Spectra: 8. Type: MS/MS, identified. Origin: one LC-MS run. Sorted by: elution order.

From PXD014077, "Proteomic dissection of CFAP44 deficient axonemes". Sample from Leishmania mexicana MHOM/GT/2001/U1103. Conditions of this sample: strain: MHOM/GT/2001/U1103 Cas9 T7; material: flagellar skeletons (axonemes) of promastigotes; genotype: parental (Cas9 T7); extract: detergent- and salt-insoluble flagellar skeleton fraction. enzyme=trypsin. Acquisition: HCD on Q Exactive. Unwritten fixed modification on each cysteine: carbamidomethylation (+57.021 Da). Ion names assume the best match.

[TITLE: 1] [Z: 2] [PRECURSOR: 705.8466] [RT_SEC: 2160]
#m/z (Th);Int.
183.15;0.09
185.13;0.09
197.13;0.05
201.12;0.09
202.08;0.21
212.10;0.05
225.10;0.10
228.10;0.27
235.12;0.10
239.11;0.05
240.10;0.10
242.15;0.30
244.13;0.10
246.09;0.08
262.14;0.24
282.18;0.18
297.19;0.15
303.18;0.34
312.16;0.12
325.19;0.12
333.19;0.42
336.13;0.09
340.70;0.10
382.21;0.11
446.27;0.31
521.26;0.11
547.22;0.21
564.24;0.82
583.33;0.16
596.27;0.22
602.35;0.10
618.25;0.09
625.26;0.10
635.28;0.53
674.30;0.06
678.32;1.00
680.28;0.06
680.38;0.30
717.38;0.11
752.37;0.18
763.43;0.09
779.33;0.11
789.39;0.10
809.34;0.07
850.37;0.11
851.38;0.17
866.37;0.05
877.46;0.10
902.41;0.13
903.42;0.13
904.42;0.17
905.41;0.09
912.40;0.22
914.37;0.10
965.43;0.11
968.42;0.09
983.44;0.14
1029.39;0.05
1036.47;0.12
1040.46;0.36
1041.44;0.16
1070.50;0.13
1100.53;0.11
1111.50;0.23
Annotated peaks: y2 +DK at 262.14, y4 +AL at 446.27, y6 +GV at 602.35, y7 +D at 717.38, y10 +DTH at 1070.50, b2 +[Acetyl]-AN at 228.10, b7 at 809.34, b8 +G at 866.37, b9 +V at 965.43, b10 +A at 1036.47, y2-18 at 244.13
Rank 1: [Acetyl]-ANIDTHDGVALDK
How sure: fairly confident, 90%
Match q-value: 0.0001; Source protein: Uncharacterized protein (LMXM_34_3130, E9B6J2); Measured neutral mass: 1409.679 Da
Further peaks fit a co-eluting peptide: VSLAGACGVGGYGSR, 2+, precursor 705.84. Ions: y8 at 752.37, y9 at 912.40, y10 at 983.44, y11 at 1040.46, y12 at 1111.50

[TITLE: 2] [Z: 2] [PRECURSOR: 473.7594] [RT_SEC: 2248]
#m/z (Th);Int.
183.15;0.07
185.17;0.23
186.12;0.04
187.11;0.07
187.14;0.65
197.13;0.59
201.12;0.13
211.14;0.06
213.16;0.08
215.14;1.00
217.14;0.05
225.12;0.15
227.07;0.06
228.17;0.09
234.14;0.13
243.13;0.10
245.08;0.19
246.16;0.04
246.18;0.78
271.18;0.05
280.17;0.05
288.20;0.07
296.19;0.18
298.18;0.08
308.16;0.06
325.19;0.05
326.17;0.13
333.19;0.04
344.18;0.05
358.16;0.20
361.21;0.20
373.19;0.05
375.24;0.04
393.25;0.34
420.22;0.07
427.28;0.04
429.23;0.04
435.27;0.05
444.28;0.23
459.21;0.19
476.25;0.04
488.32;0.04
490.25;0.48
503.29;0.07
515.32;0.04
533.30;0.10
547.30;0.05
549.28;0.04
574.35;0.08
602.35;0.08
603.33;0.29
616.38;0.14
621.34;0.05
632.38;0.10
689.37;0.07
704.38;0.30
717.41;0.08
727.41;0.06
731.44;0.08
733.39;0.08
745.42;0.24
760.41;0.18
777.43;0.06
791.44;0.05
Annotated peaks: y2 +VK at 246.18, y3 +D at 361.21, y4 +E at 490.25, y5 +I at 603.33, y6 +T at 704.38, b2 +EL at 243.13, b3 +T at 344.18, y2-18 at 228.17, b2-18 at 225.12, b3-18 at 326.17, a2 at 215.14, internal IED at 358.16, internal TIED at 459.21
Rank 1: ELTIEDVK
How sure: confident, 99%
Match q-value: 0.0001; Source protein: isoleucine--tRNA ligase (LMXM_36_5620, E9ATZ6); Measured neutral mass: 945.504 Da
Further peaks fit a co-eluting peptide: TVEGALSLR, 2+, precursor 473.27. Ions: b2 at 201.12, y2 at 288.20, y3 at 375.24, y4 at 488.32, y6 at 616.38, y7 at 745.42

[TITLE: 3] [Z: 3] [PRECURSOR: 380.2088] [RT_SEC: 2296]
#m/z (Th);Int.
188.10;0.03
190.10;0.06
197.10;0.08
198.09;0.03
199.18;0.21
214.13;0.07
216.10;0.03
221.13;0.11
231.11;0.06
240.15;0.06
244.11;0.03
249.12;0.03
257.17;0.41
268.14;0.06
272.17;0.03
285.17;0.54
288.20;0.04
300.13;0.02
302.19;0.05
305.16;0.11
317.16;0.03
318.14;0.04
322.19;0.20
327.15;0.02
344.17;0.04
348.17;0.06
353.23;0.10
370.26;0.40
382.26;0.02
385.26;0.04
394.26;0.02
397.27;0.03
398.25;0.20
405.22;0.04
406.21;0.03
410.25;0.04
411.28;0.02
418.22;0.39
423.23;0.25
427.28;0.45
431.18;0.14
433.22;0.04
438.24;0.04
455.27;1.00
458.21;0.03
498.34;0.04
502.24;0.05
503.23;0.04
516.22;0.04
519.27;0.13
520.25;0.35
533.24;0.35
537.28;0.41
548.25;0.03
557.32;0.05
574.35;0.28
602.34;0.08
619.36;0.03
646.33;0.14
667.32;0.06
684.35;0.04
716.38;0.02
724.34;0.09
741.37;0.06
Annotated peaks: y2 +FR at 322.19, y3 +T at 423.23, y4 +N at 537.28, y5 +F at 684.35, y6 +G at 741.37, b2 +RG at 214.13, b3 +A at 285.17, b4 +I at 398.25, b5 +G at 455.27, b6 +F at 602.34, b7 +N at 716.38, y2-17 at 305.16, y3-18 at 405.22, y3-17 at 406.21, y4-18 at 519.27, y4-17 at 520.25, y5-17 at 667.32, y6-17 at 724.34, b2-17 at 197.10, b3-17 at 268.14, b5-17 at 438.24, a3 at 257.17, a4 at 370.26, a5 at 427.28, a6 at 574.35, internal NT-28 at 188.10, internal NT-18 at 198.09, internal NT at 216.10, internal TF-28 at 221.13, internal TF-18 at 231.11, internal TF at 249.12
Rank 1: RGAIGFNTFR
How sure: confident, 99%
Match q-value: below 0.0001; Source protein: 40S ribosomal protein S6 (LMXM_21_1780, E9AVH4); Measured neutral mass: 1137.605 Da

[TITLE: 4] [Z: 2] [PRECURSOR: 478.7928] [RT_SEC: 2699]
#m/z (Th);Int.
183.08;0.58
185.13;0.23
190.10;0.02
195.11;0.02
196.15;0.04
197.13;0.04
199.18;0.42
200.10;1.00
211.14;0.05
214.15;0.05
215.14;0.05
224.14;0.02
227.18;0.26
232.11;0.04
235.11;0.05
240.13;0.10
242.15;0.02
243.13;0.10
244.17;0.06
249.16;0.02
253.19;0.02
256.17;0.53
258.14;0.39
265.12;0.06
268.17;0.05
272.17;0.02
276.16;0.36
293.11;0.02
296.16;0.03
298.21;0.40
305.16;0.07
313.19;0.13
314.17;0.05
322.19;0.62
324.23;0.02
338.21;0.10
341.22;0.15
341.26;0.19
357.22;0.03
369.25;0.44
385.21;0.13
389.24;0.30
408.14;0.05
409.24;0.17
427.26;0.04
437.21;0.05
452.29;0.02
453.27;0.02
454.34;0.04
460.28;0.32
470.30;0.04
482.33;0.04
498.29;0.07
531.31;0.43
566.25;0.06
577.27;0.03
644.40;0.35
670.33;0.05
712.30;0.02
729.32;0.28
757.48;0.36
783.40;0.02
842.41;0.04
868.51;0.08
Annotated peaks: y2 +EK at 276.16, y3 +I at 389.24, y4 +A at 460.28, y5 +A at 531.31, y6 +L at 644.40, y7 +L at 757.48, b2 +AQ at 200.10, b3 +L at 313.19, y2-18 at 258.14, y8-17 at 868.51, b2-17 at 183.08, b3-17 at 296.16, b4-17 at 409.24, internal LA at 185.13, internal QL-28 at 214.15, internal IE-28 at 215.14, internal QL at 242.15, internal IE at 243.13, internal LAA at 256.17, internal LLA at 298.21, internal AIE at 314.17, internal LLAA at 369.25, internal AAIE at 385.21
Rank 1: AQLLAAIEK
How sure: confident, 99%
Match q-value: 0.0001; Source protein: Kinesin (LMXM_34_2090, E9B687); Measured neutral mass: 955.571 Da
Further peaks fit a co-eluting peptide: LIYEDFR, 2+, precursor 478.25. Ions: b2 at 227.18, y2 at 322.19, y3 at 437.21, y4 at 566.25, y5 at 729.32, y6 at 842.41

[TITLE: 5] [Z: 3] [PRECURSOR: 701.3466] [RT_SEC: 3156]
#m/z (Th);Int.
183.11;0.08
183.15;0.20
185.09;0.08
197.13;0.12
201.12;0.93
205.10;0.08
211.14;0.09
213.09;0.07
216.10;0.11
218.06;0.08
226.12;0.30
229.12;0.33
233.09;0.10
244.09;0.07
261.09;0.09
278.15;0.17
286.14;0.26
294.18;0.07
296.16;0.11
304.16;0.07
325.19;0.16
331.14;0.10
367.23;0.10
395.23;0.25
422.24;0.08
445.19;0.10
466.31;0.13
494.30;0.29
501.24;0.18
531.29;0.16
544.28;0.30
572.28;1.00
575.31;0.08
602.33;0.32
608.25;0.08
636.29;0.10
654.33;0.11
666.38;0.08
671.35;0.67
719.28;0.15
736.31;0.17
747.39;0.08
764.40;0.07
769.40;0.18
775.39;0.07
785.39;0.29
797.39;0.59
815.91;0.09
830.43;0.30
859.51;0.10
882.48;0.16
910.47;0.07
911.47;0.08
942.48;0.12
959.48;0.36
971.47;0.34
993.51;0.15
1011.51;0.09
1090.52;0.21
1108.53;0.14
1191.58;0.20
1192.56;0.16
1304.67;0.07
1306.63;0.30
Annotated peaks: y7 at 671.35, y8 +N at 785.39, y9 +W at 971.47, y10 +H at 1108.53, y12 +PT at 1306.63, y15^2+ +PLN at 815.91, b2 +DL at 229.12, b3 +G at 286.14, y10-18 at 1090.52, a2 at 201.12, internal SAG at 216.10, internal GAD at 244.09, internal PLN at 325.19, internal PLNP at 422.24, internal PTHWN at 636.29
Rank 1: DLGADPLNPTHWNPPSSAGR
How sure: fairly confident, 90%
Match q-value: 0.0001; Source protein: Uncharacterized protein (LMXM_32_0140, E9B3J2); Measured neutral mass: 2101.018 Da
Further peaks fit a co-eluting peptide: RSEGAAPQLTMEEVANLER, 3+, precursor 701.02. Ions: y2 at 304.16, b5 at 501.24, y4 at 531.29, b6 at 572.28, y5 at 602.33, b8 at 797.39, y7 at 830.43, b9 at 910.47, y8 at 959.48, b10 at 1011.51

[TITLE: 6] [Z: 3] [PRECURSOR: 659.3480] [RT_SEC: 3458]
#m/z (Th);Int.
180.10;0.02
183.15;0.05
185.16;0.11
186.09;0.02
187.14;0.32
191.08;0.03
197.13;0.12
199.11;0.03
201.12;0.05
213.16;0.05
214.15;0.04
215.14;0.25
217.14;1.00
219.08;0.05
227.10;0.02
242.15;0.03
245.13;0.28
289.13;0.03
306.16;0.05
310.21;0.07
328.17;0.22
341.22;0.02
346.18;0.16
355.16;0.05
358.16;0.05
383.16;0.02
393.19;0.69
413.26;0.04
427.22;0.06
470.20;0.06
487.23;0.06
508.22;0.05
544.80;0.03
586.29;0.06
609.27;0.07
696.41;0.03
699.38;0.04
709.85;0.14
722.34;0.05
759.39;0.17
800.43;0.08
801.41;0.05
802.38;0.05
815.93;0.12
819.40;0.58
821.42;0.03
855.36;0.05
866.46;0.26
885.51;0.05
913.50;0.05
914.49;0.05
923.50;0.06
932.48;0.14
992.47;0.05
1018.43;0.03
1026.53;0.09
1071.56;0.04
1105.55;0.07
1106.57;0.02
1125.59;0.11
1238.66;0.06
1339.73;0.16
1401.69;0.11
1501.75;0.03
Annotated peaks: y2 +MR at 306.16, y3 +S at 393.19, y4 +D at 508.22, y5 +T at 609.27, y6 +L at 722.34, y7 +P at 819.40, y8 +I at 932.48, y9^2+ +R at 544.80, y12^2+ +SNE at 709.85, y13^2+ +V at 759.39, y14^2+ +L at 815.93, y15^2+ +T at 866.46, b2 +ML at 245.13, b3 +T at 346.18, y2-17 at 289.13, y7-17 at 802.38, y9-17 at 1071.56, y12-17 at 1401.69, b3-18 at 328.17, a2 at 217.14, internal LV-28 at 185.16, internal LT-28 at 187.14, internal SM-28 at 191.08, internal LT-18 at 197.13, internal LV at 213.16, internal LT at 215.14, internal SM at 219.08, internal PLTD at 427.22, internal SNER at 487.23
Rank 1: MLTLVSNERIPLTDSMR
How sure: confident, 99%
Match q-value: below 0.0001; Source protein: Dynein heavy chain (LMXM_13_1650, E9API9); Measured neutral mass: 1975.022 Da

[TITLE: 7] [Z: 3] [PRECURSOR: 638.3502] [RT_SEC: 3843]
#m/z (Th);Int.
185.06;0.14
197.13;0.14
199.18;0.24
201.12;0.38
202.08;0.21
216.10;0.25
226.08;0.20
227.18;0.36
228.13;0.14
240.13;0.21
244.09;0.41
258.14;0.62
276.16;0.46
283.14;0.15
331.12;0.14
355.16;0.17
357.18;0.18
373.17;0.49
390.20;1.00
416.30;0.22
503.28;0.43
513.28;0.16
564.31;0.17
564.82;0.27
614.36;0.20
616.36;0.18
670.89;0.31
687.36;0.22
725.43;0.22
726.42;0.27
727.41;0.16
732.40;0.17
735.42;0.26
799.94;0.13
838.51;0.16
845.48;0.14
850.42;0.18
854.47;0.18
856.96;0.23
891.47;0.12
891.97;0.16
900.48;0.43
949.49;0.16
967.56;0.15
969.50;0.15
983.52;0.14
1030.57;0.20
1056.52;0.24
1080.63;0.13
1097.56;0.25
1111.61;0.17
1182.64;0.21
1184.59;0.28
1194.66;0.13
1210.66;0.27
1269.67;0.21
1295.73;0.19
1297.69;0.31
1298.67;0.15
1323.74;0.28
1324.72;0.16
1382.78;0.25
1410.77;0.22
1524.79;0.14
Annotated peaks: y2 +EK at 276.16, y3 +N at 390.20, y4 +L at 503.28, y5 +L at 616.36, y9^2+ at 564.82, y10^2+ +V at 614.36, y11^2+ +L at 670.89, y12^2+ +E at 735.42, y13^2+ +E at 799.94, y14^2+ +N at 856.96, y15^2+ +S at 900.48, b2 +LS at 201.12, b11 at 1297.69, b12 +L at 1410.77, y2-18 at 258.14, y3-17 at 373.17, y6-18 at 726.42, y6-17 at 727.41, y9-17 at 1111.61, y10-17 at 1210.66, y15-18^2+ at 891.47, y15-17^2+ at 891.97, internal LL-28 at 199.18, internal SN at 202.08, internal NE-28 at 216.10, internal NE-18 at 226.08, internal LL at 227.18, internal LN at 228.13, internal NE at 244.09, internal SNE at 331.12, internal VEQ at 357.18, internal RVEQ at 513.28
Rank 1: LSNEELVRVEQLLNEK
How sure: confident, 99%
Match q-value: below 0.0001; Source protein: Alanine--tRNA ligase (LMXM_22_1540, E9AVY6); Measured neutral mass: 1912.029 Da

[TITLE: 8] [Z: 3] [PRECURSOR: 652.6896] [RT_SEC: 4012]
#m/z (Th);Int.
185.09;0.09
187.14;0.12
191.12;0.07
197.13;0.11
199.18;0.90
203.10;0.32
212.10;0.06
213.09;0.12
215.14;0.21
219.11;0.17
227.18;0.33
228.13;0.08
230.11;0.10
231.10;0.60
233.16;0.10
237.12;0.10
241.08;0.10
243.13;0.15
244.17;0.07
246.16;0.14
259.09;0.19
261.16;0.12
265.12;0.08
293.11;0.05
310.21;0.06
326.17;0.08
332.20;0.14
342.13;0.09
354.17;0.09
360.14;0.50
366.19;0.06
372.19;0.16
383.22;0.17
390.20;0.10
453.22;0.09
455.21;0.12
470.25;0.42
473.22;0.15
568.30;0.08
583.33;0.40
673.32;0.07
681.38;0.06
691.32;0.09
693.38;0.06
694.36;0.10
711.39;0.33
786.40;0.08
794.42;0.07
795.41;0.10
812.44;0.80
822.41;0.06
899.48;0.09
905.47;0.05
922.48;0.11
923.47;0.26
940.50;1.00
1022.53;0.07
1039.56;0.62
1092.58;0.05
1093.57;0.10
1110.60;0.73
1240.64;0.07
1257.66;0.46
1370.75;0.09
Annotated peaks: y2 +AR at 246.16, y3 +H at 383.22, y4 +S at 470.25, y5 +L at 583.33, y6 +Q at 711.39, y7 +T at 812.44, y8 +Q at 940.50, y9 +V at 1039.56, y10 +A at 1110.60, y11 +F at 1257.66, y12 +L at 1370.75, b2 +LL at 227.18, y3-17 at 366.19, y4-17 at 453.22, y6-18 at 693.38, y6-17 at 694.36, y7-17 at 795.41, y8-18 at 922.48, y8-17 at 923.47, y9-17 at 1022.53, y10-17 at 1093.57, y11-17 at 1240.64, b3-18 at 310.21, b5-18 at 568.30, b6-18 at 681.38, b8-18 at 899.48, a2 at 199.18, internal LT-28 at 187.14, internal FA-28 at 191.12, internal LT-18 at 197.13, internal TE-28 at 203.10, internal QT-18 at 212.10, internal TE-18 at 213.09, internal LT at 215.14, internal FA at 219.11, internal VQ at 228.13, internal QT at 230.11, internal TE at 231.10, internal LF-28 at 233.16, internal EE-18 at 241.08, internal EL at 243.13, internal EE at 259.09, internal LF at 261.16, internal LFA at 332.20, internal TEE-18 at 342.13, internal TEE at 360.14, internal ELF at 390.20, internal LTEE at 473.22
Rank 1: LLTEELFAVQTQLSHAR
How sure: confident, 99%
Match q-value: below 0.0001; Source protein: Uncharacterized protein (LMXM_19_1170, E9AS68); Measured neutral mass: 1955.047 Da